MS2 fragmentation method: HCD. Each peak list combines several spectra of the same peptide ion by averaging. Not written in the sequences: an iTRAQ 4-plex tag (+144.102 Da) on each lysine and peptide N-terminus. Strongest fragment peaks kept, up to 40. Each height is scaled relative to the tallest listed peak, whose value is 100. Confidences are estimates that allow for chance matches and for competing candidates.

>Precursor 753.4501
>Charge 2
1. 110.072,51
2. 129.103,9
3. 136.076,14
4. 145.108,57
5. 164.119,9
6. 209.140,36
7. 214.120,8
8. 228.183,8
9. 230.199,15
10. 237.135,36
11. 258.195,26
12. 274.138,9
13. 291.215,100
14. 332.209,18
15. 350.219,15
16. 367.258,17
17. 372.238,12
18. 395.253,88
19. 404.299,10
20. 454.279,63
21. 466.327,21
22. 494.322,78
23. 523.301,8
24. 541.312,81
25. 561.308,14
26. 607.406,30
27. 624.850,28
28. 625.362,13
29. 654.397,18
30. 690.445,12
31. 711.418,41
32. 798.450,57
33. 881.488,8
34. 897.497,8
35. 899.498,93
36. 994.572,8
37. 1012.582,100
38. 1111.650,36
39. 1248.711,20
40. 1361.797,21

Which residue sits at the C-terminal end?
Lysine (K)

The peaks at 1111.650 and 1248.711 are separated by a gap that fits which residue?
Measured gap 137.061 versus residue mass 137.059: a match to histidine (H).

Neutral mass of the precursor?
1504.886 Da, from (m/z − 1.00728) × 2.

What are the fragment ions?
110.072: H immonium | 136.076: Y immonium | 145.108: intact tag | 209.140: int. HV-CO | 230.199: a1 | 237.135: int. HV | 258.195: b1 | 291.215: y1 | 350.219: int. HVI | 367.258: a2 | 395.253: b2 | 454.279: y2 | 466.327: a3 | 494.322: b3 | 523.301: y3-H2O | 541.312: y3 | 607.406: b4 | 654.397: y4 | 690.445: b5-H2O | 711.418: y5 | 798.450: y6 | 881.488: y7-H2O | 899.498: y7 | 994.572: y8-H2O | 1012.582: y8 | 1111.650: y9 | 1248.711: y10

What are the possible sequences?
LHVITSGLSYK
Chance of being right: 99%

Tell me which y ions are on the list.
y1, y2, y3, y4, y5, y6, y7, y8, y9 and y10.